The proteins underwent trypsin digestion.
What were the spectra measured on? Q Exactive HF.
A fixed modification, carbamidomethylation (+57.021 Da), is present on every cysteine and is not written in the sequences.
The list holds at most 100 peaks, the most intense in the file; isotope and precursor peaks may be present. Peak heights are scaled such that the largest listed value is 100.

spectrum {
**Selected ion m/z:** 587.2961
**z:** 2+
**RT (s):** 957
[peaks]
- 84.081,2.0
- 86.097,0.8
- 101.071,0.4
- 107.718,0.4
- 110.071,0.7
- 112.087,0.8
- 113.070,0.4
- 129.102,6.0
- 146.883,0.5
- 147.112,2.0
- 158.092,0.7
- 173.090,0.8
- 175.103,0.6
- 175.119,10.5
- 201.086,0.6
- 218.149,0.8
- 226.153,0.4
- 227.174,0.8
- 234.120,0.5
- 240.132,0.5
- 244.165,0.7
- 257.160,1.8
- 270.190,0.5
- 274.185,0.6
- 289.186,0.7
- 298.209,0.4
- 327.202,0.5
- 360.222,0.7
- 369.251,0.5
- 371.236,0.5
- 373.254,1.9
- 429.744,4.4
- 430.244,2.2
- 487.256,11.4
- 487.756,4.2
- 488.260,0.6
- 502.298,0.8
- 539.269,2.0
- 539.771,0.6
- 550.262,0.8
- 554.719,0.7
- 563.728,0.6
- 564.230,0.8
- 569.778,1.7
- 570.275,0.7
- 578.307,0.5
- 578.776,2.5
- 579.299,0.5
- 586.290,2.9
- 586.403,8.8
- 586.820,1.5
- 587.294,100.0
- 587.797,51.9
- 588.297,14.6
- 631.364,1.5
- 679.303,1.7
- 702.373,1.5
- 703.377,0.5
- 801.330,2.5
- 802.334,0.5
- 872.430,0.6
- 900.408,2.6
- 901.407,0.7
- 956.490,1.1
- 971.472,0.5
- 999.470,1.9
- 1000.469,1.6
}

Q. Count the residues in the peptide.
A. Residue count: 10.

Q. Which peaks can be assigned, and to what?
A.
* 175.12 = y1 +R
* 274.19 = y2 +V
* 373.25 = y3 +V
* 502.30 = y4 +E
* 702.37 = y6 +AE
* 429.74 = y7++ +R
* 487.26 = y8++ +D
* 201.09 = b2 +AE
* 801.33 = b7
* 900.41 = b8 +V
* 999.47 = b9 +V
* 158.09 = y1-NH3
* 257.16 = y2-NH3
* 956.49 = y8-NH3
* 173.09 = a2
* 971.47 = a9
* 578.78 = precursor-NH3++
* 587.29 = precursor++
* 112.09 = Imm-R-NH3
* 430.24 = y7++ iso1
* 487.76 = y8++ iso1
* 488.26 = y8++ iso2
* 587.80 = precursor++ iso1
* 588.30 = precursor++ iso2
* 703.38 = y6 iso1
* 802.33 = b7 iso1
* 901.41 = b8 iso1
* 1000.47 = b9 iso1

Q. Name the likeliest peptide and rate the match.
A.
1. AEDRAEEVVR: firm

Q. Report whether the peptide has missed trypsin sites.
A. missed=1; after R4.

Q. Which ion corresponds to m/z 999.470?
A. The identity of the m/z 999.470 peak is b9: the first 9 residues (AEDRAEEVV), charge 1+.

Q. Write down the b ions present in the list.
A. b2, b7, b8 and b9.